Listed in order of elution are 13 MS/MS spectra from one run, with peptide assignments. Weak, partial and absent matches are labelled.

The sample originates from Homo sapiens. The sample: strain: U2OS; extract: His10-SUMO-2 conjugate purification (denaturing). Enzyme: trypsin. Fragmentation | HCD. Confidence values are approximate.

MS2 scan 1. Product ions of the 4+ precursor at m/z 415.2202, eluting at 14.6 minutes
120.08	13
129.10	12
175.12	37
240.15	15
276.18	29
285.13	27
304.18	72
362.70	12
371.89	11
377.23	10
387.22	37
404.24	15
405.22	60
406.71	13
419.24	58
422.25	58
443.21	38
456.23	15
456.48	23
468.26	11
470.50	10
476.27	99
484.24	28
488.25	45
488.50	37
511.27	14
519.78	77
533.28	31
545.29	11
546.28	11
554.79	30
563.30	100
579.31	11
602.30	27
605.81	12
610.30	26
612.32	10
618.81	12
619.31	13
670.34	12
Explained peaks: 175.12 is y1+ +R, 362.70 is y5++, 419.24 is y6++ +L, 476.27 is y7++ +N, 519.78 is y8++ +S, 563.30 is y9++ +S, 304.18 is b2+ +RF, 405.22 is b3+ +T, 533.28 is b4+ +Q, 579.31 is y4-NH3+, 511.27 is y8-NH3++, 554.79 is y9-NH3++, 618.81 is y10-NH3++, 387.22 is b3-H2O+, 602.30 is b5-H2O+, 276.18 is a2+, 377.23 is a3+, 120.08 is F immonium, 619.31 is y10-NH3++ M+1
Best candidate: RFTQSSNLQQHRR
Confidence: confident
Molecular formula: C68H112N28O21
Theoretical neutral mass: 1656.8557 Da
Precursor mass error: -2.4 ppm
Protein's organism: Homo sapiens

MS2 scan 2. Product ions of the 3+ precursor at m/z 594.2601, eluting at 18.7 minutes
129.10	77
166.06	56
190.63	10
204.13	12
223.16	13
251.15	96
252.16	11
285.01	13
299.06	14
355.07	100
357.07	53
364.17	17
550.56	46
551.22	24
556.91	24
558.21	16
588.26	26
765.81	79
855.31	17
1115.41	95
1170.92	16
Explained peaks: 204.13 is y2+ +GK, 364.17 is y3+ +C[+57.0215], 855.31 is y7+, 1115.41 is y9+ +PY, 558.21 is y9++, 765.81 is y13++, 251.15 is b2+ +IH, 129.10 is y1-H2O+, 223.16 is a2+, 588.26 is prec-H2O+++
Best candidate: IHTGEKPYEC[+57.0215]SDC[+57.0215]GK
Confidence: probable
Molecular formula: C73H113N21O27S2
Theoretical neutral mass: 1779.7556 Da
Precursor mass error: +1.6 ppm

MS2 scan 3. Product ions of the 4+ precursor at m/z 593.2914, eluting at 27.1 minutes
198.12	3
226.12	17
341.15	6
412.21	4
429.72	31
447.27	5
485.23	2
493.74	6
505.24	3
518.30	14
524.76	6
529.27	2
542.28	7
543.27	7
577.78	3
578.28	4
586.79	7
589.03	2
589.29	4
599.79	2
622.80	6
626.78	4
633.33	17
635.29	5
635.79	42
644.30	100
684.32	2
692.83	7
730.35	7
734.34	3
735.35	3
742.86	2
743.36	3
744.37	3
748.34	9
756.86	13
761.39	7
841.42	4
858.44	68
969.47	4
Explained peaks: 447.27 is y4+, 518.30 is y5+ +A, 633.33 is y6+ +D, 761.39 is y7+ +Q, 858.44 is y8+ +P, 429.72 is y8++, 542.28 is y10++ +PQ, 599.79 is y11++ +D, 493.74 is b8++, 543.27 is b9++ +V, 586.79 is b10++ +S, 644.30 is b11++ +D, 692.83 is b12++ +P, 756.86 is b13++ +Q, 841.42 is y8-NH3+, 969.47 is y9-NH3+, 577.78 is b10-H2O++, 578.28 is b10-NH3++, 635.29 is b11-H2O++, 635.79 is b11-NH3++, 684.32 is b12-NH3++, 748.34 is b13-NH3++, 589.03 is prec-NH3++++, 198.12 is PQ-CO internal, 226.12 is PQ internal, 341.15 is DPQ internal, 589.29 is prec-NH3++++ M+1
Best candidate: [+43.0058]-RREEEVSGVSDPQPQDAGSRK
Confidence: confident
Molecular formula: C94H156N34O38
Theoretical neutral mass: 2369.1320 Da
Precursor mass error: +1.9 ppm
Protein's organism: Homo sapiens

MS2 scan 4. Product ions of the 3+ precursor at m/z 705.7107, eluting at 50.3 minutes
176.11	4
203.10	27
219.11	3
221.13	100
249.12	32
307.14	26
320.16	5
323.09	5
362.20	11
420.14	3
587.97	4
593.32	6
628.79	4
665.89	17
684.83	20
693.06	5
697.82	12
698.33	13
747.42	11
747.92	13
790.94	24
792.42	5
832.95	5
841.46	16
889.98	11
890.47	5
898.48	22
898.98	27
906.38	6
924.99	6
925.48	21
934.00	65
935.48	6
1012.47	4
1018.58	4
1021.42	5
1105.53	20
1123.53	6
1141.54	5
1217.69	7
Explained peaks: 362.20 is y4+, 1018.58 is y9+, 1217.69 is y11+ +AQ, 665.89 is y12++ +L, 747.42 is y13++ +Y, 790.94 is y14++ +S, 841.46 is y15++ +T, 898.48 is y16++ +N, 934.00 is y17++ +A, 249.12 is b2+ +TF, 320.16 is b3+ +A, 832.95 is y15-NH3++, 889.98 is y16-NH3++, 924.99 is y17-H2O++, 925.48 is y17-NH3++, 221.13 is a2+, 219.11 is FA internal, 747.92 is y13++ M+1, 898.98 is y16++ M+1
Best candidate: TFANTSYLAQHLRIHSGAK
Confidence: confident
Molecular formula: C94H147N29O27
Theoretical neutral mass: 2114.1021 Da
Precursor mass error: +3.8 ppm
Protein's organism: Homo sapiens

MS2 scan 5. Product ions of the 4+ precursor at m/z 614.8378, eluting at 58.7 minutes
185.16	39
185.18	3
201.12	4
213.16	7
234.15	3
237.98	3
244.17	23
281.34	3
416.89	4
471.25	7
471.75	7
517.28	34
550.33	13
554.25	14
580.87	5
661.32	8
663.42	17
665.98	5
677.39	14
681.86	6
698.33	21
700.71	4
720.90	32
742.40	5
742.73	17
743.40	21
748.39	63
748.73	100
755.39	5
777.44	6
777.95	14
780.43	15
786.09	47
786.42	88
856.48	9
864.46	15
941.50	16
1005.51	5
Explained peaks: 234.15 is y2+ +SK, 517.28 is y4+ +PW, 677.39 is y11++, 720.90 is y12++ +S, 777.44 is y13++ +L, 748.39 is y19+++, 786.09 is y20+++ +L, 213.16 is b2+ +VL, 185.16 is a2+, 748.73 is y19+++ M+1, 777.95 is y13++ M+1, 786.42 is y20+++ M+1
Best candidate: VLC[+57.0215]RSQGTLSDLLRNPKPWSK via the M+1 peak
Confidence: probable
Molecular formula: C107H179N33O31S
Theoretical neutral mass: 2454.3165 Da

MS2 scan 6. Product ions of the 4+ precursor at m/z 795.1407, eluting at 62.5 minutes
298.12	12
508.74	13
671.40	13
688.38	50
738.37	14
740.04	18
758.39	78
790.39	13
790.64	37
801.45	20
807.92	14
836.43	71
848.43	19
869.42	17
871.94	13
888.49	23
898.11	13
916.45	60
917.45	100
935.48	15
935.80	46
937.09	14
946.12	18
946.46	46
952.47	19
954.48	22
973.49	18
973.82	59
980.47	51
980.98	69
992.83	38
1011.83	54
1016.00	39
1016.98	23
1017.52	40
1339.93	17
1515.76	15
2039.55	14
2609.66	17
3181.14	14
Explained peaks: 738.37 is y7+, 1515.76 is y15+, 758.39 is y15++, 807.92 is y16++ +V, 836.43 is y17++ +G, 916.45 is y18++ +C[+57.0215], 980.47 is y20++ +GA, 1016.00 is y21++ +A, 848.43 is y26+++, 935.48 is y29+++ +GGF, 954.48 is y30+++ +G, 973.49 is y31+++ +G, 946.46 is b12+, 298.12 is b5-H2O+, 508.74 is b13-NH3++, 790.39 is prec-H2O++++, 790.64 is prec-NH3++++, 973.82 is y31+++ M+1, 980.98 is y20++ M+1
Best candidate: SGGGGGGGFGRVSLAGAC[+57.0215]GVGGYGSRSLYNLGGSK via the M+1 peak
Confidence: probable
Molecular formula: C133H210N44O45S
Theoretical neutral mass: 3175.5217 Da
Protein's organism: Homo sapiens

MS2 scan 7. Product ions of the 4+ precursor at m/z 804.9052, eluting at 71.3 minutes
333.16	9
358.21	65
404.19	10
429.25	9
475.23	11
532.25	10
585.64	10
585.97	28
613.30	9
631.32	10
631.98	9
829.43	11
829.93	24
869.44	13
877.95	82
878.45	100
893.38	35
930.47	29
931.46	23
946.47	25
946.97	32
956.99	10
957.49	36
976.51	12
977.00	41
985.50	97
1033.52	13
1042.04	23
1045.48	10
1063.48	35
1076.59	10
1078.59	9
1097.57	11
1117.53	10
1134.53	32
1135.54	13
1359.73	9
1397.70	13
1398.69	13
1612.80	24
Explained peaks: 358.21 is y3+ +PNK, 429.25 is y4+ +A, 930.47 is y9+, 829.43 is y16++, 877.95 is y17++ +P, 585.64 is y17+++, 956.99 is y19++ +GT, 985.50 is y20++ +G, 1042.04 is y21++ +I, 333.16 is b3+ +FGQ, 404.19 is b4+ +A, 475.23 is b5+ +A, 893.38 is b9+, 1063.48 is b11+ +IG, 1134.53 is b12+ +A, 869.44 is y17-NH3++, 976.51 is y20-H2O++, 977.00 is y20-NH3++, 1033.52 is y21-NH3++, 1097.57 is y23-NH3++, 1398.69 is y29-NH3++, 1045.48 is b11-H2O+, 1135.54 is b24-NH3++, 878.45 is y17++ M+1
Best candidate: FGQAATMEGIGAIGGTPPAFNRAAPGAEFAPNK
Confidence: probable
Molecular formula: C143H218N40O43S
Theoretical neutral mass: 3215.5822 Da
Precursor mass error: +2.9 ppm
Protein's organism: Homo sapiens

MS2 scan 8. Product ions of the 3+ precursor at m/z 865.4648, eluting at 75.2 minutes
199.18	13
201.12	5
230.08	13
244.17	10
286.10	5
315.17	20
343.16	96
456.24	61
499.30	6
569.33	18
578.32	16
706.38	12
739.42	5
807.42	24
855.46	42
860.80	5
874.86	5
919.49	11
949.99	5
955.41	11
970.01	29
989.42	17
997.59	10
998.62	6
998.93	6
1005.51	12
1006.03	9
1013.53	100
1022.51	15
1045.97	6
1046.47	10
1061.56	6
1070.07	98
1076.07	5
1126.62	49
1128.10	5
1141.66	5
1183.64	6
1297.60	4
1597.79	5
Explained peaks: 997.59 is y8+, 499.30 is y8++, 1141.66 is y10+ +GS, 855.46 is y15++, 919.49 is y16++ +Q, 970.01 is y17++ +T, 1013.53 is y18++ +S, 1070.07 is y19++ +L, 1126.62 is y20++ +L, 230.08 is b2+ +[+43.0058]-AD, 343.16 is b3+ +L, 456.24 is b4+ +L, 569.33 is b5+ +L, 1597.79 is b15+, 1061.56 is y19-NH3++, 1022.51 is b10-NH3+, 315.17 is a3+, 201.12 is LS internal
Best candidate: [+43.0058]-ADLLLSTQPGREEGSPLELERLK
Confidence: probable
Molecular formula: C111H188N32O39
Theoretical neutral mass: 2593.3711 Da
Precursor mass error: +0.5 ppm
Protein's organism: Homo sapiens

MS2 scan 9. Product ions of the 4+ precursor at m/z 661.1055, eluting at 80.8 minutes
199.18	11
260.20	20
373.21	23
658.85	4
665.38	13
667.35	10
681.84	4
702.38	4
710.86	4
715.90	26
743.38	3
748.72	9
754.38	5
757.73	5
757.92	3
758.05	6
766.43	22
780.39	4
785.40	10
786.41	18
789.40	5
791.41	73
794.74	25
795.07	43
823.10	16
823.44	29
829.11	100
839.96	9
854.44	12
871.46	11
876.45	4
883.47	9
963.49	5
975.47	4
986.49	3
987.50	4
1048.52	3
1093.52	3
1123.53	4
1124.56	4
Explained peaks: 260.20 is y2+ +IK, 665.38 is y11++, 715.90 is y12++ +T, 766.43 is y13++ +T, 839.96 is y14++ +F, 883.47 is y15++ +S, 757.73 is y19+++, 791.41 is y20+++ +T, 829.11 is y21+++ +L, 876.45 is b7+, 963.49 is b8+ +S, 794.74 is b20+++, 757.92 is y13-NH3++, 795.07 is b20+++ M+1
Best candidate: [+43.0058]-ILTERGYSFTTTAEREIVRDIK
Confidence: probable
Molecular formula: C115H189N33O38
Theoretical neutral mass: 2640.3871 Da
Precursor mass error: +2.2 ppm

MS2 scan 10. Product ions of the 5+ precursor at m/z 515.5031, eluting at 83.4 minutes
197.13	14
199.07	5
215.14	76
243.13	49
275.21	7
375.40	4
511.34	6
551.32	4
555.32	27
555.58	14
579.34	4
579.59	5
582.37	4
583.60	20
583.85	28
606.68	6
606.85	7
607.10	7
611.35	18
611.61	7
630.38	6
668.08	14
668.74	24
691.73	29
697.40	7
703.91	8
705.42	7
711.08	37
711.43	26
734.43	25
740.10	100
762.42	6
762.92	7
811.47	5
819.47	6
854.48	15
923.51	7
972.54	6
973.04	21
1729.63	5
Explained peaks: 275.21 is y2+ +KK, 511.34 is y4+ +HV, 582.37 is y5+ +A, 703.91 is y12++, 630.38 is y16+++, 668.08 is y17+++ +L, 711.08 is y18+++ +E, 740.10 is y19+++ +S, 243.13 is b2+ +IE, 215.14 is a2+
Best candidate: IEISELNRVIQRLQGEIAHVKK
Confidence: probable
Molecular formula: C113H197N35O33
Theoretical neutral mass: 2572.4813 Da
Precursor mass error: -0.8 ppm
Protein's organism: Homo sapiens

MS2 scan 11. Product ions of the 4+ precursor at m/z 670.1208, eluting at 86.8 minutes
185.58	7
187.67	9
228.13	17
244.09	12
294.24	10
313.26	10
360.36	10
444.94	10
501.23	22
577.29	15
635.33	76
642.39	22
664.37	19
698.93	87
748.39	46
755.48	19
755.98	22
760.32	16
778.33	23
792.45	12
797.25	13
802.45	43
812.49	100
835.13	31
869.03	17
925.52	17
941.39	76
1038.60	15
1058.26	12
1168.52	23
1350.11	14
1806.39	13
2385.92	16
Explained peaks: 642.39 is y11++, 698.93 is y12++ +L, 755.48 is y13++ +I, 812.49 is y14++ +N, 869.03 is y15++ +L, 835.13 is y21+++, 778.33 is b6+, 941.39 is b7+ +Y, 1168.52 is b9+ +LN, 760.32 is b6-H2O+, 228.13 is LN internal, 755.98 is y13++ M+1
Best candidate: [+43.0058]-MVSRC[+57.0215]TYLNILLQTRSPEILVK
Confidence: probable
Molecular formula: C117H201N33O34S2
Theoretical neutral mass: 2676.4455 Da
Precursor mass error: +3.2 ppm
Protein's organism: Homo sapiens

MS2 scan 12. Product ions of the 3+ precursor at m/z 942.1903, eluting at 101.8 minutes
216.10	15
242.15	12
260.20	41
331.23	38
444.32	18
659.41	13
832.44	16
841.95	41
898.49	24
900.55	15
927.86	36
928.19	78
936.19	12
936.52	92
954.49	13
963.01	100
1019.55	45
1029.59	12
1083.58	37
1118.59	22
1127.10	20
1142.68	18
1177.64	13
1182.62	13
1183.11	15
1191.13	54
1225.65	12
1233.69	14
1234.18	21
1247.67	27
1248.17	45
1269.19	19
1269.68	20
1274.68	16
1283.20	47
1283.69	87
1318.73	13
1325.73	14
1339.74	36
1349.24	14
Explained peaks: 260.20 is y2+ +LK, 331.23 is y3+ +A, 444.32 is y4+ +L, 659.41 is y6+ +SQ, 900.55 is y8+ +LQ, 1029.59 is y9+ +E, 1142.68 is y10+ +I, 841.95 is b14++, 898.49 is b15++ +I, 963.01 is b16++ +E, 1019.55 is b17++ +L, 1083.58 is b18++ +Q, 1127.10 is b19++ +S, 1191.13 is b20++ +Q, 1247.67 is b21++ +L, 1283.20 is b22++ +A, 1339.74 is b23++ +L, 954.49 is b16-NH3++, 1118.59 is b19-NH3++, 1182.62 is b20-NH3++, 1274.68 is b22-NH3++, 936.19 is prec-H2O+++, 936.52 is prec-NH3+++, 216.10 is QS internal, 242.15 is LQ internal, 1248.17 is b21++ M+1
Best candidate: [+43.0058]-SEITELRRNVQALEIELQSQLALK
Confidence: probable
Molecular formula: C121H210N36O41
Theoretical neutral mass: 2823.5454 Da
Precursor mass error: +1.3 ppm
Protein's organism: Homo sapiens

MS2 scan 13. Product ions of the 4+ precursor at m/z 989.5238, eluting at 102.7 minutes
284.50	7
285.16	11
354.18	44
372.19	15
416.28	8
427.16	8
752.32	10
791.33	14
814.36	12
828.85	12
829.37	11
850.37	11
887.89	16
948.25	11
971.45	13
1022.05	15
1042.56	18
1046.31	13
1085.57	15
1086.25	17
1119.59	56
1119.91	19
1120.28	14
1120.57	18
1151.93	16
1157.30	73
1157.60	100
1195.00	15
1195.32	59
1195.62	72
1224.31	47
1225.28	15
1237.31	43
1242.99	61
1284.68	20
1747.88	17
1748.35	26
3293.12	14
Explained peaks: 1022.05 is y19++, 1042.56 is y28+++, 1085.57 is y29+++ +E, 1242.99 is y34+++, 285.16 is b3+ +NLG, 372.19 is b4+ +S, 354.18 is b4-H2O+
Best candidate: NLGSINTELQDVQRIMVANIEEVLQRGEALSALDSK via the M+1 peak
Confidence: possible